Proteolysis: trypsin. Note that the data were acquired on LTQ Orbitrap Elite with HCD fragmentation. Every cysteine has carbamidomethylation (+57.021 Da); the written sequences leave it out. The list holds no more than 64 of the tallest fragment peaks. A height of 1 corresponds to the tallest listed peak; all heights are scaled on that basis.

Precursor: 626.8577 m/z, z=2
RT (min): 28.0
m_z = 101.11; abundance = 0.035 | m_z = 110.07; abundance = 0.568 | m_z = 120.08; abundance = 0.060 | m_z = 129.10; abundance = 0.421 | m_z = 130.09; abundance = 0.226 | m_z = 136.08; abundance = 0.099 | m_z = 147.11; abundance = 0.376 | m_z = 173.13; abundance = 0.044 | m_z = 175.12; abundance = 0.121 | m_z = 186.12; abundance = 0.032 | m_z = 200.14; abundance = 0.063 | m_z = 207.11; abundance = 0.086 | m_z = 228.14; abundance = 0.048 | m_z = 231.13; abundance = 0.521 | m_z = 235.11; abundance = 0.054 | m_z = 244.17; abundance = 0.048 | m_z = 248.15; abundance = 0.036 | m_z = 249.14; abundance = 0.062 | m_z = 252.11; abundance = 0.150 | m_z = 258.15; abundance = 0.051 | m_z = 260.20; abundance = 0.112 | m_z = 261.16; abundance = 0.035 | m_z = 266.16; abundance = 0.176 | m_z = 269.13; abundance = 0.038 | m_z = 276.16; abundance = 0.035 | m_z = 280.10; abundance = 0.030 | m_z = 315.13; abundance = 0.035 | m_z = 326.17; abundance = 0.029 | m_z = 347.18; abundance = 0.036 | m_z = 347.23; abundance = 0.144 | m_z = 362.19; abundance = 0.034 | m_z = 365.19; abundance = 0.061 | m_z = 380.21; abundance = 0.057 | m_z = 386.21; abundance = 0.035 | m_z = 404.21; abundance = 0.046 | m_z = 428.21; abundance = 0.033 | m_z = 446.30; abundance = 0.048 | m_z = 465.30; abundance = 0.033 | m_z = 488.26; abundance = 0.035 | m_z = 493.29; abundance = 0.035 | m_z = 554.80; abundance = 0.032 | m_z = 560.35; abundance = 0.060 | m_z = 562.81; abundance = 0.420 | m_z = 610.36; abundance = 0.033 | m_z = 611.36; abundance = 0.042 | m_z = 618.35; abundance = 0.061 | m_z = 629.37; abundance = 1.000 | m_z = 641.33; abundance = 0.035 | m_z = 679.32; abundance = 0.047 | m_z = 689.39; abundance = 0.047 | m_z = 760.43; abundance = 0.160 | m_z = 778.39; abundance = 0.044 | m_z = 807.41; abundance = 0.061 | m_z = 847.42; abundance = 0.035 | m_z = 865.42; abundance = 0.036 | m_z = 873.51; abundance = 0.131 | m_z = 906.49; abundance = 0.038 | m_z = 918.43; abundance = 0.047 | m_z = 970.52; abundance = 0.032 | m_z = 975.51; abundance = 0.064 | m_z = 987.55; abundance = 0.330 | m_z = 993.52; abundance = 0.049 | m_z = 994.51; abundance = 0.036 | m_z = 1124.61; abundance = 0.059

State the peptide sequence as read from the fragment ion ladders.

In neutral form, the 2+ precursor at m/z 626.8577 has a mass of 1251.701 Da.

y ions: C-terminus first, starting mass water plus a proton (19.018):
y1 147.11: +128.09 = K
y2 260.20: +113.09 = L/I
y3 347.23: +87.03 = S
y4 446.30: +99.07 = V
y5 560.35: +114.05 = N
y6 689.39: +129.04 = E
y7 760.43: +71.04 = A
y8 873.51: +113.08 = L/I
y9 987.55: +114.04 = N
y10 1124.61: +137.06 = H
Between the last y ion and the whole peptide (MH+): 128.10 = K

Series: b; read from: N-terminus; start: a proton (1.007):
b2 266.16: +265.15 = a gap consistent with H + K
b3 380.21: +114.05 = N
b4 493.29: +113.08 = L/I
b? 807.41: +314.12 = a gap consistent with Q + W
b? 906.49: +99.08 = V
b? 993.52: +87.03 = S
The last b ion falls 241.18 short of MH+ minus water, which corresponds to a gap consistent with K + L/I

Matched to KHNIAENVSIK, 1251.694 Da calc. The ladders do not distinguish L from I.

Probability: 99%
Assignments:
a1	101.11
immonium H	110.07
y1-H2O	129.10
y1-NH3	130.09
y1	147.11
int(NI-CO)	200.14
int(NI)	228.14
b2-H2O	248.15
b2-NH3	249.14
int(HN)	252.11
y2	260.20
b2	266.16
int(AEN)	315.13
y3	347.23
b3-H2O	362.19
int(HNI)	365.19
b3	380.21
b7^2	404.21
int(NIAE)	428.21
y4	446.30
a4	465.30
b9-H2O^2	488.26
b4	493.29
y5	560.35
y10^2	562.81
y6	689.39
y7	760.43
b7	807.41
y8	873.51
b8	906.49
y9-NH3	970.52
b9-H2O	975.51
y9	987.55
b9	993.52
y10	1124.61